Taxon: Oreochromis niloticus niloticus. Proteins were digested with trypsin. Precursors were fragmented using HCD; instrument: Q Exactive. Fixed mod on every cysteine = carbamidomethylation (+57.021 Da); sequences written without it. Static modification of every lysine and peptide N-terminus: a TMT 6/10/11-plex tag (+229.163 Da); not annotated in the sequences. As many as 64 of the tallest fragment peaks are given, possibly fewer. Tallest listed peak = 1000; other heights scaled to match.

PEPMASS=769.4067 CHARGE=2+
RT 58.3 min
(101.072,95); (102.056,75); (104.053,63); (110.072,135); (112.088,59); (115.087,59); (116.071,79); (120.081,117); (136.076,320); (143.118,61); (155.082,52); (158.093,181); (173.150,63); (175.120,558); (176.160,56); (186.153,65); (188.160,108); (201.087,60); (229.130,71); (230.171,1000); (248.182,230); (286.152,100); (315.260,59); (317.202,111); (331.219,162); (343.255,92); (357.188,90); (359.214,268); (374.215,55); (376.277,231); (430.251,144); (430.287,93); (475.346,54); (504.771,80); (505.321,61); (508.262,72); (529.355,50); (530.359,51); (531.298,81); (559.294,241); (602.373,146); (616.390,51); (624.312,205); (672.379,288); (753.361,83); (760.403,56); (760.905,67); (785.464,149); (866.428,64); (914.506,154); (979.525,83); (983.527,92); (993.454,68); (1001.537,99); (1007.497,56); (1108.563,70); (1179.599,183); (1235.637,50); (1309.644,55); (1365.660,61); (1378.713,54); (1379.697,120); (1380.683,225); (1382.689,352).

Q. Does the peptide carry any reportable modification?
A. No, there is none to report.

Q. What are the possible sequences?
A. EAELLESYAGAR
How sure: confident

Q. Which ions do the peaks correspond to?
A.
immonium E	102.056
immonium R-NH3	112.088
immonium Y	136.076
y1-NH3	158.093
y1	175.120
int. AE	201.087
y2-NH3	229.130
whole tag	230.171
y3-NH3	286.152
a1	331.219
y4-NH3	357.188
b1	359.214
y4	374.215
b2	430.251
a3	531.298
b3	559.294
y6	624.312
b4	672.379
y7	753.361
prec-H2O²⁺	760.403
prec-H2O²⁺ isotope	760.905
b5	785.464
b6	914.506
y9	979.525
b7-H2O	983.527
b7	1001.537
y10	1108.563
y11	1179.599
b9	1235.637

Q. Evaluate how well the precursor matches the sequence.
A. Compared with the calculated m/z (769.4066), the error amounts to +0.1 ppm.

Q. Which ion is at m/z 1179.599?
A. For m/z 1179.599, the assignment is y11: the last 11 residues (AELLESYAGAR), charge 1+.

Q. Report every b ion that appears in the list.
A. b1, b2, b3, b4, b5, b6, b7 and b9.

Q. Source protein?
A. Prothrombin (f2, A0A669E3T1), residues 385 to 396.